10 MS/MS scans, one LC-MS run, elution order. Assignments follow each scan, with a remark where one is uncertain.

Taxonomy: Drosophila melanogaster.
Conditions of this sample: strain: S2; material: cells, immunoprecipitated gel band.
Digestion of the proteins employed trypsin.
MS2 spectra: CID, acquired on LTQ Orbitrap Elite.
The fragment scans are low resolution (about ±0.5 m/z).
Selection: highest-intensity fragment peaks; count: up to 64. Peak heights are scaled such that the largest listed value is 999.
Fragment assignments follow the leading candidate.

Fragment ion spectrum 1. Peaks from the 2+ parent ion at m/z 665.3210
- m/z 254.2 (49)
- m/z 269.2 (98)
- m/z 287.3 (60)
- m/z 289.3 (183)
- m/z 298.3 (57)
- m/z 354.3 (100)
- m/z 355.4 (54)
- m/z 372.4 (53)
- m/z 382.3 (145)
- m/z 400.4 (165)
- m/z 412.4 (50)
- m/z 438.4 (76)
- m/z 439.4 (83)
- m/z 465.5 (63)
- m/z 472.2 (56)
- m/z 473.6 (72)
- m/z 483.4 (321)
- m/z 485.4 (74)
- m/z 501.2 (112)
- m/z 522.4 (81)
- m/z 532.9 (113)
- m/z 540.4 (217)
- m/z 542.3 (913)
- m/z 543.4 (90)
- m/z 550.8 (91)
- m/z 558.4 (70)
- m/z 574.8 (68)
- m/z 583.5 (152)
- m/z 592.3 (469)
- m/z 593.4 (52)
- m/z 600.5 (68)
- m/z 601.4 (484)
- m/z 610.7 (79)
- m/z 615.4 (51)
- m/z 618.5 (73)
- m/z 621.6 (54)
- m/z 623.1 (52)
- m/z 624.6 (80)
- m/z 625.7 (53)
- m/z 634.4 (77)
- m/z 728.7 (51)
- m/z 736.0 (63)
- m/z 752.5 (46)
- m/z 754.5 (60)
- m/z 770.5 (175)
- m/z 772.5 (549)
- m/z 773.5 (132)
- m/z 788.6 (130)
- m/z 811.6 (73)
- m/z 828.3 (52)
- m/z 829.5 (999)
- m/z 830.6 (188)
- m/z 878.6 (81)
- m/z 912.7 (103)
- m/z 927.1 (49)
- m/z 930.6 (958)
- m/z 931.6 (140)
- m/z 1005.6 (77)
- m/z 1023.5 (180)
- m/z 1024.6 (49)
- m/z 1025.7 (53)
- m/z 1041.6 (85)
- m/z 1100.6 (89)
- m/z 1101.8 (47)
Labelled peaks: 289.3: y3+ +GGR, 485.4: y5+ +PV, 542.3: y6+ +G, 772.5: y8+ +N(deam)D, 829.5: y9+ +G, 930.6: y10+ +T, 522.4: y11++ +L, 1100.6: y12+ +G, 601.4: y13++ +T, 287.3: b4+, 400.4: b5+ +L, 558.4: b7+ +TG, 788.6: b9+ +N(deam)D, 1041.6: b12+ +GPV, 754.5: y8-H2O+, 269.2: b4-H2O+, 382.3: b5-H2O+, 483.4: b6-H2O+, 540.4: b7-H2O+, 770.5: b9-H2O+, 1023.5: b12-H2O+, 372.4: a5+, 543.4: y6+ M+1, 773.5: y8+ M+1, 830.6: y9+ M+1, 931.6: y10+ M+1, 1101.8: y12+ M+1
Peptide matches:
- GATGLTGN(deam)DGPVGGR | 95%
Mods: deamidation on N8; Molecular formula: C53H88N18O22; Matched intensity: 69%

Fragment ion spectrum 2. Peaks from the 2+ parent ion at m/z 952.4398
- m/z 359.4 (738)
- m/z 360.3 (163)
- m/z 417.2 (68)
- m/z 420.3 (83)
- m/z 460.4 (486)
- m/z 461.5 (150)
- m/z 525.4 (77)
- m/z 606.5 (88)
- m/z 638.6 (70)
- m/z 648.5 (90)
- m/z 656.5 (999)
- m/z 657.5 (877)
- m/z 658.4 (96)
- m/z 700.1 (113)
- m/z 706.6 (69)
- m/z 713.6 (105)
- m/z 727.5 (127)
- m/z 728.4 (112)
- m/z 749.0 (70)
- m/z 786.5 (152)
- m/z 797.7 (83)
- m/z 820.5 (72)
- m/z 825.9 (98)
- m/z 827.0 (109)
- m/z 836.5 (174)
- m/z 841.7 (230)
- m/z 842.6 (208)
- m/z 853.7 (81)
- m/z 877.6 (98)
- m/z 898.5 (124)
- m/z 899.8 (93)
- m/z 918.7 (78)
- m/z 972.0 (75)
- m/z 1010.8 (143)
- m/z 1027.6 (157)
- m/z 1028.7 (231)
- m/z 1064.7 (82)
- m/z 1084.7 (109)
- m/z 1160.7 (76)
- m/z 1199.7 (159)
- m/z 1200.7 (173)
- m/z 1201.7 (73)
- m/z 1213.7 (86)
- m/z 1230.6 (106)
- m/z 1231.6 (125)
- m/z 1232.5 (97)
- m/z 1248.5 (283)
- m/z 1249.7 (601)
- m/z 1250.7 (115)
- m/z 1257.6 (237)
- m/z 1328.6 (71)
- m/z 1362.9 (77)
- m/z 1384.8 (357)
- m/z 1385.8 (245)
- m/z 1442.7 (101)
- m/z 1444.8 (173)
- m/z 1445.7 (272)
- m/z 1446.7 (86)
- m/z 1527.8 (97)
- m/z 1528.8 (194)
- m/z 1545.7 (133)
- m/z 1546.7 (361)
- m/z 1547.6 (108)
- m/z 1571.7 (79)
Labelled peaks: 359.4: y3+ +PSR, 460.4: y4+ +T, 656.5: y6+ +PV, 727.5: y7+ +A, 841.7: y8+ +N, 1027.6: y9+ +E(cam), 1084.7: y10+ +G, 1199.7: y11+ +D, 1384.8: y14+ +GAG, 648.5: b7+, 820.5: b9+ +GD, 877.6: b10+ +G, 1248.5: b13+ +E(cam)NA, 1444.8: b15+ +PV, 1545.7: b16+ +T, 638.6: y6-H2O+, 1160.7: b12-NH3+, 1230.6: b13-H2O+, 1231.6: b13-NH3+, 1328.6: b14-NH3+, 1527.8: b16-H2O+, 1528.8: b16-NH3+, 360.3: y3+ M+1, 461.5: y4+ M+1, 1232.5: b13-NH3+ M+1, 1385.8: y14+ M+1
Peptide matches:
- AYVEGGAGDGE(cam)NAPVTPSR | 40%
- (cam)-AYVEGGAGDGENAPVTPSR | 15%
- AYVEGGAGD(cam)GENAPVTPSR | 10%
- AYVE(cam)GGAGDGENAPVTPSR | 5%
- something else | 30%

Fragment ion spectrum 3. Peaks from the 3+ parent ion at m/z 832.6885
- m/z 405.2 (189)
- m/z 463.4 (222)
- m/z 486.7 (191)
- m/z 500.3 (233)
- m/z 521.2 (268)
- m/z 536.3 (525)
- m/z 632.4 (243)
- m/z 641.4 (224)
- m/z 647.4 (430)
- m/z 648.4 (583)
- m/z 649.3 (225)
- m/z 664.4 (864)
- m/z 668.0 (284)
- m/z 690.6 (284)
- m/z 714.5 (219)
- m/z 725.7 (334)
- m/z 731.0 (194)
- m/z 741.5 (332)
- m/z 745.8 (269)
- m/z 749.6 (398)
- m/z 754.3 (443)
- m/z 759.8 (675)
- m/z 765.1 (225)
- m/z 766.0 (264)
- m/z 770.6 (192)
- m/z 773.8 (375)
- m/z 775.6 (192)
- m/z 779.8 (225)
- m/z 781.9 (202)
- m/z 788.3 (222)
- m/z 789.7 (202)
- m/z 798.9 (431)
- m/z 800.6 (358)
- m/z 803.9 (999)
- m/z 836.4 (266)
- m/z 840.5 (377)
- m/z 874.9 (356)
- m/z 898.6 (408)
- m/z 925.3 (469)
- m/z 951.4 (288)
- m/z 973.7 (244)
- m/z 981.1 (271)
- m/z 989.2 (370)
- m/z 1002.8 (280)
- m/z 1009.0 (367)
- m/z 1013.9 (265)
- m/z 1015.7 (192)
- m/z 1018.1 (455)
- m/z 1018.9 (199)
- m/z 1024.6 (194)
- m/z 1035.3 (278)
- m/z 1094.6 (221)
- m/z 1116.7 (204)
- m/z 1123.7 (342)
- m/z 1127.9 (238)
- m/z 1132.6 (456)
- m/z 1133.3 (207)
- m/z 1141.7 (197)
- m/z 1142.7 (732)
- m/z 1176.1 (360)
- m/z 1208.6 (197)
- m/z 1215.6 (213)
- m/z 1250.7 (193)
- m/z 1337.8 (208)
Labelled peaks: 536.3: y6+, 664.4: y7+ +Q, 898.6: y9+ +AY, 1141.7: y11+ +QN(deam), 745.8: y14++ +NAY, 773.8: y15++ +G, 874.9: y18++ +GGS, 925.3: y19++ +T, 989.2: y20++ +Q, 463.4: b4+, 648.4: b6+ +GQ, 981.1: b19++, 1024.6: b20++ +S, 765.1: y15-H2O++, 1015.7: b20-H2O++, 649.3: b6+ M+1
Peptide matches:
- SDPYGQTGGSGNAYQN(deam)AYQSSGASK | 75%
- SDPYGQTGGSGNAYQ(deam)NAYQSSGASK | 5%
- something else | 20%
Protein's organism: Drosophila melanogaster

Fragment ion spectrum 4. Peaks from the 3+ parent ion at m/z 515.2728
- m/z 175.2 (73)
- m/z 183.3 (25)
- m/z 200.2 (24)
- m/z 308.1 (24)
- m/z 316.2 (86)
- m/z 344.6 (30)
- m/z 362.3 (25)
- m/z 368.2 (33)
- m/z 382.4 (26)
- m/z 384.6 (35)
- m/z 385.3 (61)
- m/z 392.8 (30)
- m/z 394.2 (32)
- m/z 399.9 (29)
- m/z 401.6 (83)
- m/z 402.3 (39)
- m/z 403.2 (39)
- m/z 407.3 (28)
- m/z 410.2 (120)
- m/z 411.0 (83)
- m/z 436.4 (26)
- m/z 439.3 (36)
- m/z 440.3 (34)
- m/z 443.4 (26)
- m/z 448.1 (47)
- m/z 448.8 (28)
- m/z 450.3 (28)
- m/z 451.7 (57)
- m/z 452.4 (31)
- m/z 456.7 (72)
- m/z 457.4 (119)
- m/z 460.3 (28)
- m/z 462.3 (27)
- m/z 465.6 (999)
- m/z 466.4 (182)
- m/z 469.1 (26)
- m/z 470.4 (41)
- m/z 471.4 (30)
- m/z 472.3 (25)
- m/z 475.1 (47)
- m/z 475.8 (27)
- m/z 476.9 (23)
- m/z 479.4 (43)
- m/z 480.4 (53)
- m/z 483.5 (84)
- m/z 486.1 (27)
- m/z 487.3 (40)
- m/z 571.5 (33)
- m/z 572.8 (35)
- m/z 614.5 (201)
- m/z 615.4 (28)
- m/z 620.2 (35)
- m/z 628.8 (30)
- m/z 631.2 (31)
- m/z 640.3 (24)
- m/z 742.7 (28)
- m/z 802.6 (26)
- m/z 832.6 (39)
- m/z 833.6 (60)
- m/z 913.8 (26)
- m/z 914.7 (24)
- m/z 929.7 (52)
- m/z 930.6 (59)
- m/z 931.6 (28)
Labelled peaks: 175.2: y1+ +R, 401.6: y3+ +LL, 614.5: y5+ +VN, 913.8: y8+ +GNQ, 571.5: y10++ +LN(deam), 403.2: b3+ +HQH, 316.2: b5++ +LN(deam), 802.6: b7+ +GN, 930.6: b8+ +Q, 465.6: b8++, 615.4: y5+ M+1, 931.6: b8+ M+1
Peptide matches:
- HQHLN(deam)GNQVNLLR | 95%
Mods: deamidation on N5; Molecular formula: C65H106N24O20; Matched intensity: 43%; Protein's organism: Drosophila melanogaster

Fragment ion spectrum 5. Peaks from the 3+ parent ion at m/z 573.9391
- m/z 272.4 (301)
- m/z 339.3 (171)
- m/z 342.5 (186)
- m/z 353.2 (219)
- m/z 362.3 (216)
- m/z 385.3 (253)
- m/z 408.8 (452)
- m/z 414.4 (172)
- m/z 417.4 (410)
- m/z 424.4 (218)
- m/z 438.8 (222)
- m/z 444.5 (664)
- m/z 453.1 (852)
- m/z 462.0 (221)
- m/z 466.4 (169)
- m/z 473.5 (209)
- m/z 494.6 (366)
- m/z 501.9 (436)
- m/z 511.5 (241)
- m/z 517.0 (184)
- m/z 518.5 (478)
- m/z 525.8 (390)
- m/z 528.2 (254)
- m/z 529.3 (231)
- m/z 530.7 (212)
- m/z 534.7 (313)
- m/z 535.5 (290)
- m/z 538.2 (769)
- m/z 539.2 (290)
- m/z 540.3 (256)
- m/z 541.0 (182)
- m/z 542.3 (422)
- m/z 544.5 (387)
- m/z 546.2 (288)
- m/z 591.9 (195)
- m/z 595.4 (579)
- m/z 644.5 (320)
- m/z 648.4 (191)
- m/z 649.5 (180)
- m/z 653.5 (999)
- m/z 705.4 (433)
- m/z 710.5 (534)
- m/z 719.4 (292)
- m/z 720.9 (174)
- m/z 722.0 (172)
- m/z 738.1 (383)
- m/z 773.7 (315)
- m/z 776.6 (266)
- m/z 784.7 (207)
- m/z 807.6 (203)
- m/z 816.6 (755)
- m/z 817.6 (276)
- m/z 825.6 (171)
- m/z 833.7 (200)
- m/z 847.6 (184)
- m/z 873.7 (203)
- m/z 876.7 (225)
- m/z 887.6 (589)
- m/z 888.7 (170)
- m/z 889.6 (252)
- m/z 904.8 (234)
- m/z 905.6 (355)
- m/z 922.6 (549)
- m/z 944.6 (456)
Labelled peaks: 538.2: y4+, 653.5: y5+ +D, 816.6: y6+ +Y, 887.6: y7+ +A, 444.5: y7++, 705.4: b6+, 833.7: b7+ +Q, 417.4: b7++, 904.8: b8+ +A, 453.1: b8++, 534.7: b9++ +Y, 591.9: b10++ +D, 738.1: b12++ +EY, 773.7: b13++ +A, 539.2: y4+ M+1, 817.6: y6+ M+1, 888.7: y7+ M+1
Peptide matches:
- VH(cam)PSNLQAYDEYAR | 45%
- (cam)-VHPSNLQAYDEYAR | 20%
- something else | 35%

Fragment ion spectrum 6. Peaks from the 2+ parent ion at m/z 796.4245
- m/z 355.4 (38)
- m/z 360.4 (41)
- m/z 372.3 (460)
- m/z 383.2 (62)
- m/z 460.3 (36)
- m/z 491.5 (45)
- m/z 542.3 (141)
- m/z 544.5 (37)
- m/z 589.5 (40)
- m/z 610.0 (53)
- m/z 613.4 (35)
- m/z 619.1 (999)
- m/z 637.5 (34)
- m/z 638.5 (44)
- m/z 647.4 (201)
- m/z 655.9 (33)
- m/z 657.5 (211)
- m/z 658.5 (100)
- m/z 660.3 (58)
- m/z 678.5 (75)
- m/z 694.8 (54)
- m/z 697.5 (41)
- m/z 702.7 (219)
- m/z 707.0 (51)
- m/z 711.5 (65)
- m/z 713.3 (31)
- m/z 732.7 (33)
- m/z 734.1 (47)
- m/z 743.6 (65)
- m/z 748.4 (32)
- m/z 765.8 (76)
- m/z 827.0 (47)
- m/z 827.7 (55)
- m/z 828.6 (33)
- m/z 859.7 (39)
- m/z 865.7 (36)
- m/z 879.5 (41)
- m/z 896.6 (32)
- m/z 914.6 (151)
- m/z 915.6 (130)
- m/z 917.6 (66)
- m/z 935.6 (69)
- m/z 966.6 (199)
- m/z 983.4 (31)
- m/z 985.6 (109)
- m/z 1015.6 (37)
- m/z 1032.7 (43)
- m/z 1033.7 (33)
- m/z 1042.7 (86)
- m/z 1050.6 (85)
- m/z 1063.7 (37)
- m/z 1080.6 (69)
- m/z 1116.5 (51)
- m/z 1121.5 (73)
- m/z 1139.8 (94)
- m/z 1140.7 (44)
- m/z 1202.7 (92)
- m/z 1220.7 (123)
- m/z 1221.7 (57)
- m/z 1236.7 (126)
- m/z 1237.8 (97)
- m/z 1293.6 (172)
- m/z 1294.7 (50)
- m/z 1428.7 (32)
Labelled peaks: 372.3: y4+, 542.3: y6+ +GI, 657.5: y7+ +N(deam), 827.7: y9+ +GL, 914.6: y10+ +S, 985.6: y11+ +A, 1042.7: y12+ +G, 1139.8: y13+ +P, 1236.7: y14+ +P, 619.1: y14++, 1293.6: y15+ +G, 647.4: y15++, 711.5: y16++ +Q, 678.5: b8+, 935.6: b11+ +SGL, 1050.6: b12+ +N(deam), 1220.7: b14+ +GI, 896.6: y10-H2O+, 702.7: y16-H2O++, 589.5: b7-H2O+, 748.4: b9-NH3+, 917.6: b11-H2O+, 1032.7: b12-H2O+, 1202.7: b14-H2O+, 658.5: y7+ M+1, 828.6: y9+ M+1, 1140.7: y13+ M+1, 1221.7: b14+ M+1, 1237.8: y14+ M+1, 1294.7: y15+ M+1
Peptide matches:
- GLQGPPGASGLN(deam)GIPGAK | 99%
Mods: deamidation on N12; Molecular formula: C69H114N20O23; Matched intensity: 70%

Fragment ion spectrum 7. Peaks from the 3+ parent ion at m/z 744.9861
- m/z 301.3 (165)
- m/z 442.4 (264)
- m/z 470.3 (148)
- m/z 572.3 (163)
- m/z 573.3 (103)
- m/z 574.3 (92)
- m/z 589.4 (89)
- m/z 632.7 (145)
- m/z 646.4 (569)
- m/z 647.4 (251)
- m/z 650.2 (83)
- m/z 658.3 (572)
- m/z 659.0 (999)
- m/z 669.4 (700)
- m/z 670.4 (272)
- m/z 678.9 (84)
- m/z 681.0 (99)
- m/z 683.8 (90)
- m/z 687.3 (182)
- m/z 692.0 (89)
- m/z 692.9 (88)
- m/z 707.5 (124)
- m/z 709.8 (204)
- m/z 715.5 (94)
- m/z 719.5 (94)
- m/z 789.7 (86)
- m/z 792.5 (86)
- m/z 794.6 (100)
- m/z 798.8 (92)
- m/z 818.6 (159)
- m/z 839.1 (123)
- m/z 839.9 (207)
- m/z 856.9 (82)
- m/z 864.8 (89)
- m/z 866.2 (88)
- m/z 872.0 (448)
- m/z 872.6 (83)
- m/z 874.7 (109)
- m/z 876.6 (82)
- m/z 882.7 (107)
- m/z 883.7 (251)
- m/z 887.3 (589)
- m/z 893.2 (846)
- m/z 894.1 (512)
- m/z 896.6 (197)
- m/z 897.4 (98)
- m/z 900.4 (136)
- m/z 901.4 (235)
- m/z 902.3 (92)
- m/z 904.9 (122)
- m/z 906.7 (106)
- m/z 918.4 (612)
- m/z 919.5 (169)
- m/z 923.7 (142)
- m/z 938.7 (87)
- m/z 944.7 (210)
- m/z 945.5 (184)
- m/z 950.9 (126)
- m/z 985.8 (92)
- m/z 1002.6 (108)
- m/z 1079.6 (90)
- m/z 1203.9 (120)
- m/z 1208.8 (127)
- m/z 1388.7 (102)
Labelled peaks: 442.4: y4+, 589.4: y5+ +M(ox), 646.4: y6+ +G, 658.3: y13++, 893.2: y18++, 918.4: b9+, 794.6: b16++, 896.6: b18++ +GM(ox), 572.3: y5-NH3+, 900.4: b9-H2O+, 901.4: b9-NH3+, 887.3: b18-H2O++, 647.4: y6+ M+1, 902.3: b9-NH3+ M+1, 919.5: b9+ M+1
Peptide matches:
- DGC(cam)DGQDGIP(ox)GLEGLSGM(ox)P(ox)GPR | 35%
- something else | 65%

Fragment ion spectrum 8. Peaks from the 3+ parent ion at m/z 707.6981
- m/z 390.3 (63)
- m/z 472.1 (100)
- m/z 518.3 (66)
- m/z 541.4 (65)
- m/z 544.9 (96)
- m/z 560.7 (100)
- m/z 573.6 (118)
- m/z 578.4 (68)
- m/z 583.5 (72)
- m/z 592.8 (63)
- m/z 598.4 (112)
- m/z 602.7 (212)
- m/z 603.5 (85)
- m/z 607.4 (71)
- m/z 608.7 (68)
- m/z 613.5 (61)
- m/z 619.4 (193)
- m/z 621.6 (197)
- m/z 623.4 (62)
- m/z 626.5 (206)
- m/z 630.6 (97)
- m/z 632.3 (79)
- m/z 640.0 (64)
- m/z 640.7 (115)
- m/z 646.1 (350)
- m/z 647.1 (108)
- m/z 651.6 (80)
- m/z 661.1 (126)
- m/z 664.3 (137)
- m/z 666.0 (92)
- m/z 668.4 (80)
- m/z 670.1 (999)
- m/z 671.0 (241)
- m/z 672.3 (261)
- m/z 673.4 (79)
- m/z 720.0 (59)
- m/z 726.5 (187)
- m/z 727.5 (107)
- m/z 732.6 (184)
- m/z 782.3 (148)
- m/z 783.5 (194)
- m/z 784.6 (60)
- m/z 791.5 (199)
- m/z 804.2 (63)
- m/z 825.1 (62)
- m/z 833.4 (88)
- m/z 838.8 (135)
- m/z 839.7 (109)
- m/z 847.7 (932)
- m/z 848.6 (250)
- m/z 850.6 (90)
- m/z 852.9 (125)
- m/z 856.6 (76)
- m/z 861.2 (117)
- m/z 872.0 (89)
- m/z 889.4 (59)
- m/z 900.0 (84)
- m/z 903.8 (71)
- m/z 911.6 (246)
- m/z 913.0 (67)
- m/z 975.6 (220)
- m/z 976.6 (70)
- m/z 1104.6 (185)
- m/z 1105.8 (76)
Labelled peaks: 518.3: y4+, 619.4: y5+ +T, 732.6: y6+ +L, 975.6: y8+ +NE, 1104.6: y9+ +E, 621.6: y10++ +H, 670.1: y11++ +P, 726.5: y12++ +L, 847.7: y14++ +LE, 911.6: y15++ +K, 646.1: y16+++ +L, 541.4: b5+, 783.5: b7+ +EL, 784.6: b7+ M+1, 976.6: y8+ M+1, 1105.8: y9+ M+1
Peptide matches:
- ADLKLELPHENELTVS(fo)ER | 75%
- ADLKLELPHENELT(fo)VSER | 10%
- something else | 15%
Protein's organism: Drosophila melanogaster

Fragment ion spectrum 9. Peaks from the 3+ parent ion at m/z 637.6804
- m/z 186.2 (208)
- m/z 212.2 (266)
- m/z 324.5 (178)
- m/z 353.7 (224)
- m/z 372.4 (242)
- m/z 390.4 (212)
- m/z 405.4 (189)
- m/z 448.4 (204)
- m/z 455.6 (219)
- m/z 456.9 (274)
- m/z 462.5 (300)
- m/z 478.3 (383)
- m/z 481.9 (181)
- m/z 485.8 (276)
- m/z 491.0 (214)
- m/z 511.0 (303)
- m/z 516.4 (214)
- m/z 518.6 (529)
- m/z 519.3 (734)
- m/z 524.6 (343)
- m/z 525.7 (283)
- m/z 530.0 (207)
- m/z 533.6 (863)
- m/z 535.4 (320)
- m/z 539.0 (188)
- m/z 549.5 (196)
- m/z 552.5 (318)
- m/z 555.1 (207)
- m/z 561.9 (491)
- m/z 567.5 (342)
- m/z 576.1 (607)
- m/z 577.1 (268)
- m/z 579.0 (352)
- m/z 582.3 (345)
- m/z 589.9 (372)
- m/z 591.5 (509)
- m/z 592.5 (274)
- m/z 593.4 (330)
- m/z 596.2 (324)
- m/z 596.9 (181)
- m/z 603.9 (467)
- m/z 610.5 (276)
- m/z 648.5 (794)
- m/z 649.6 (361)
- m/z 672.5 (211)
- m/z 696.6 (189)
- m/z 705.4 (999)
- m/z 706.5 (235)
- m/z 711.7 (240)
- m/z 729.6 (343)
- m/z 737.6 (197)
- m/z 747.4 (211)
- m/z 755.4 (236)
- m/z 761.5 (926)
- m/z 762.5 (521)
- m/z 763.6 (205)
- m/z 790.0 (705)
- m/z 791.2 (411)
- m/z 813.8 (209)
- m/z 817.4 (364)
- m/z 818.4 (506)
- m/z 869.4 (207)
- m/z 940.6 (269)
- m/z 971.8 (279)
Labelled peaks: 478.3: y4+, 591.5: y5+ +L, 761.5: y7+ +LG, 971.8: y9+ +PL, 729.6: b6+, 940.6: b8+ +PN, 576.1: b10++ +PL, 818.4: b15++, 869.4: b16++ +T, 519.3: b4+ or b9++, 648.5: y6+ or y12++, 762.5: y7+ M+1
Peptide matches:
- (cam)-FEGKPIPNPLLGLDSTR | 45%
- FE(cam)GKPIPNPLLGLDSTR | 15%
- FEGK(cam)PIPNPLLGLDSTR | 15%
- something else | 25%

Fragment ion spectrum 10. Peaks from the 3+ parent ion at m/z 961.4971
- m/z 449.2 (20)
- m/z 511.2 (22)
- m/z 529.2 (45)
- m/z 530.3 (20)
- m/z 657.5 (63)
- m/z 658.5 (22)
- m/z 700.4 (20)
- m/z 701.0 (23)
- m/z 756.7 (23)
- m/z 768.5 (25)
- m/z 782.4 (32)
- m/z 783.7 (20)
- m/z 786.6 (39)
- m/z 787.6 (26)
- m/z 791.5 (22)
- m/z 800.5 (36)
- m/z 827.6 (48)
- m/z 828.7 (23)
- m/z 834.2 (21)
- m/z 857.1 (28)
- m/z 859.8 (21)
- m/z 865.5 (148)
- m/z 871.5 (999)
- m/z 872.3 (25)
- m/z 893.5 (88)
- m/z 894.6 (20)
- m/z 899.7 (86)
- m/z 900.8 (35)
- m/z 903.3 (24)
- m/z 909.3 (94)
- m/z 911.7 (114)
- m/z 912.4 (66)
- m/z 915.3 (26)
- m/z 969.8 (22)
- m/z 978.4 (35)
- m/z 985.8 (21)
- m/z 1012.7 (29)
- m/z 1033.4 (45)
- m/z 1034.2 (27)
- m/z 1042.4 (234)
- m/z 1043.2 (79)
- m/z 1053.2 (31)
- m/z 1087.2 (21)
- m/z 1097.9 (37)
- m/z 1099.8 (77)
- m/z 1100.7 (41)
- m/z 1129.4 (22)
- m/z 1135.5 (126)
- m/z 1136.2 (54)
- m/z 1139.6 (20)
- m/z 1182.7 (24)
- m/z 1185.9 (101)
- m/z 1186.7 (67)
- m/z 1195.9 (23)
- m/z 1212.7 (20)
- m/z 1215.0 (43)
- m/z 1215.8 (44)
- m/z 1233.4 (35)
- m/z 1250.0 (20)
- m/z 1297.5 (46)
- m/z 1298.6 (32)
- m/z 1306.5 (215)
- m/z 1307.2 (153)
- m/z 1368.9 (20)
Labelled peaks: 657.5: y6+, 786.6: y7+ +E, 899.7: y8+ +I, 1012.7: y9+ +L, 1099.8: y10+ +S, 985.8: y18++, 1042.4: y19++ +P(ox), 1135.5: y21++ +GE, 1185.9: y22++ +T, 1250.0: y24++ +GA, 1306.5: y25++ +P(ox), 871.5: y25+++, 909.3: y26+++ +L, 800.5: b9+, 768.5: y7-H2O+, 658.5: y6+ M+1, 787.6: y7+ M+1, 900.8: y8+ M+1, 1100.7: y10+ M+1
Peptide matches:
- TGLP(ox)GATGEP(ox)GKP(ox)ALC(cam)DLSLIEPLKGDK | 40%
- something else | 60%